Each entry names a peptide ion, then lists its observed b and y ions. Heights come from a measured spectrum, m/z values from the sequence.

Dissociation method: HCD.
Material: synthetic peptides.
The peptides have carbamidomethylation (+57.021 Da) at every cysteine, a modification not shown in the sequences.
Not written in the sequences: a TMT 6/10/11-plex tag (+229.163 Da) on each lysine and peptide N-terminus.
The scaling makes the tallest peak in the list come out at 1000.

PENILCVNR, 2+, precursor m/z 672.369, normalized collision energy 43
570.308,1000 [b3+]
175.119,820 [y1+]
683.393,640 [b4+]
796.477,380 [b5+]
456.266,320 [b2+]
888.472,180 [y7+]
289.162,140 [y2+]
661.345,140 [y5+]
956.507,120 [b6+]
548.261,110 [y4+]
388.230,100 [y3+]
774.429,60 [y6+]
1017.515,40 [y8+]

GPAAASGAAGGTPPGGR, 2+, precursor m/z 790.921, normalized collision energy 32
769.395,1000 [y9+]
483.267,950 [y5+]
1098.574,760 [b12+]
287.192,710 [b1+]
526.319,550 [b4+]
1055.523,450 [y13+]
984.486,410 [y12+]
597.356,380 [b5+]
455.282,310 [b3+]
1294.650,290 [y16+]
684.388,250 [b6+]
897.454,250 [y11+]
812.446,240 [b8+]
883.484,220 [b9+]
698.358,190 [y8+]
1126.560,190 [y14+]
175.119,150 [y1+]
997.526,150 [b11+]
840.432,140 [y10+]
647.829,120 [y16++]
741.409,110 [b7+]
940.505,100 [b10+]
386.215,90 [y4+]
1406.723,90 [b16+]
584.315,60 [y6+]
641.337,60 [y7+]
289.162,50 [y3+]
384.244,50 [b2+]
1197.597,50 [y15+]

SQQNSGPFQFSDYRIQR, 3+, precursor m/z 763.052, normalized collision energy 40
368.217,1000 [y5++]
831.416,950 [b6+]
175.119,680 [y1+]
573.319,410 [b3+]
687.362,390 [b4+]
445.261,380 [b2+]
774.394,320 [b5+]
317.202,270 [b1+]
735.426,260 [y5+]
416.262,210 [y3+]
303.178,120 [y2+]
1075.537,110 [b8+]
928.469,100 [b7+]
1057.019,90 [b16++]
728.870,80 [y11++]
1203.596,70 [b9+]
800.897,60 [y13++]
937.485,60 [y7+]
857.918,50 [y14++]
936.447,50 [b14++]
1084.553,50 [y8+]
542.780,40 [y8++]
850.453,40 [y6+]
921.948,40 [y15++]
286.685,30 [y4++]
606.810,30 [y9++]
1212.612,30 [y9+]
1350.664,30 [b10+]
1552.723,30 [b12+]
425.730,20 [y6++]
469.246,20 [y7++]
680.344,20 [y10++]
985.977,20 [y16++]
1359.680,20 [y10+]

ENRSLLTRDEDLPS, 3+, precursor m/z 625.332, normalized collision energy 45
203.103,1000 [y2+]
779.905,320 [b11++]
359.213,260 [b1+]
315.182,230 [b3++]
415.240,140 [b5++]
473.256,120 [b2+]
657.870,100 [b9++]
522.306,90 [b7++]
722.391,90 [b10++]
471.782,80 [b6++]
358.698,70 [b4++]
758.392,50 [y13++]

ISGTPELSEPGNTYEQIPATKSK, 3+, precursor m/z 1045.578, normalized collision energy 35
1089.703,1000 [y6+]
1143.609,560 [b9+]
545.355,410 [y6++]
588.355,290 [b4+]
814.451,180 [b6+]
927.535,160 [b7+]
996.562,160 [y14++]
1014.567,140 [b8+]
343.254,90 [b1+]
1202.787,90 [y7+]
463.308,60 [y2+]
601.897,60 [y7++]
921.613,60 [y4+]
487.308,50 [b3+]
820.566,50 [y3+]
992.650,50 [y5+]
1330.846,50 [y8+]
376.276,40 [y1+]
430.286,40 [b2+]
665.927,40 [y8++]
1411.727,40 [b12+]
1459.888,40 [y9+]
730.448,30 [y9++]
811.980,30 [y10++]
1297.684,30 [b11+]
461.310,20 [y4++]
862.503,20 [y11++]
1274.189,20 [y19++]
1512.774,20 [b13+]
1622.952,20 [y10+]
1804.880,10 [b15+]
1932.939,10 [b16+]

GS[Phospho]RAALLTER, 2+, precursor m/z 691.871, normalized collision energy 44
175.119,1000 [y1+]
287.192,140 [b1+]
773.452,120 [y7+]
304.162,70 [y2+]
702.414,70 [y6+]
405.209,60 [y3+]
631.377,60 [y5+]
518.293,50 [y4+]
376.686,10 [b5++]

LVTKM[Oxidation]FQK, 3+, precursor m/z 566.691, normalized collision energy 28
343.254,1000 [b1+]
376.276,567 [y1+]
442.323,487 [b2+]
651.403,459 [y3+]
450.818,432 [b4++]
504.334,378 [y2+]
678.410,351 [y7++]
543.370,189 [b3+]
628.875,189 [y6++]
597.870,162 [b6++]
524.335,135 [b5++]
661.899,135 [b7++]
578.352,81 [y5++]
798.438,81 [y4+]
900.628,54 [b4+]

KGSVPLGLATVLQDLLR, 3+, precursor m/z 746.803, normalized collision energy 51
366.244,1000 [b3++]
175.119,610 [y1+]
401.287,590 [y3+]
415.779,540 [b4++]
549.358,510 [b7++]
731.482,360 [b3+]
830.550,210 [b4+]
644.450,190 [b2+]
322.728,180 [b2++]
520.847,180 [b6++]
587.428,180 [b1+]
605.900,120 [b8++]
757.457,110 [y6+]
464.305,100 [b5++]
516.314,90 [y4+]
288.203,80 [y2+]
856.525,70 [y7+]
957.573,70 [y8+]
1028.610,70 [y9+]
294.218,60 [b1++]
641.418,60 [b9++]
1097.708,60 [b7+]
1198.715,60 [y11+]
1408.852,30 [y13+]
1040.687,20 [b6+]
1311.799,20 [y12+]
1141.694,10 [y10+]

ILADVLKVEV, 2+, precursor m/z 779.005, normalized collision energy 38
642.402,1000 [b4+]
343.254,970 [b1+]
606.410,950 [b7++]
720.466,720 [b9++]
456.338,540 [b2+]
655.944,530 [b8++]
741.471,420 [b5+]
1214.756,400 [y9+]
1101.672,340 [y8+]
915.608,330 [y6+]
854.555,320 [b6+]
703.455,310 [y4+]
816.539,310 [y5+]
527.375,240 [b3+]
1030.635,190 [y7+]

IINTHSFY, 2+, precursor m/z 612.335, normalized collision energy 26
448.264,1000 [b6++]
404.748,340 [b5++]
521.798,330 [b7++]
671.429,280 [b4+]
808.488,170 [b5+]
570.381,60 [b3+]
329.150,50 [y2+]
895.520,50 [b6+]
553.241,40 [y4+]
416.182,30 [y3+]
182.081,20 [y1+]
343.254,20 [b1+]
456.338,20 [b2+]
654.288,10 [y5+]
881.415,10 [y7+]

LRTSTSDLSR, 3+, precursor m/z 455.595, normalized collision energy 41
495.775,1000 [b7++]
375.235,640 [y3+]
175.119,620 [y1+]
577.294,260 [y5+]
490.262,190 [y4+]
343.254,150 [b1+]
262.151,140 [y2+]
678.342,120 [y6+]
866.421,120 [y8+]
250.181,110 [b2++]
765.374,90 [y7+]
990.542,90 [b7+]
438.261,60 [b6++]
595.833,50 [b9++]
552.317,40 [b8++]
300.705,20 [b3++]
394.745,20 [b5++]
511.765,20 [y9++]

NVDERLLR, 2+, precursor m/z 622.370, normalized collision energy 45
175.119,1000 [y1+]
558.308,690 [b3+]
344.213,490 [b1+]
401.287,210 [y3+]
443.282,190 [b2+]
687.351,160 [b4+]
422.230,120 [b5++]
288.203,100 [y2+]
343.719,60 [y5++]
686.431,50 [y5+]
843.452,40 [b5+]
557.388,30 [y4+]

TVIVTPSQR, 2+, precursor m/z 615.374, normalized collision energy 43
543.370,1000 [b3+]
430.286,960 [b2+]
175.119,860 [y1+]
331.218,840 [b1+]
642.439,490 [b4+]
487.262,350 [y4+]
743.486,250 [b5+]
687.378,170 [y6+]
800.462,170 [y7+]
899.531,150 [y8+]
588.310,120 [y5+]
303.178,110 [y2+]
390.210,30 [y3+]
927.571,20 [b7+]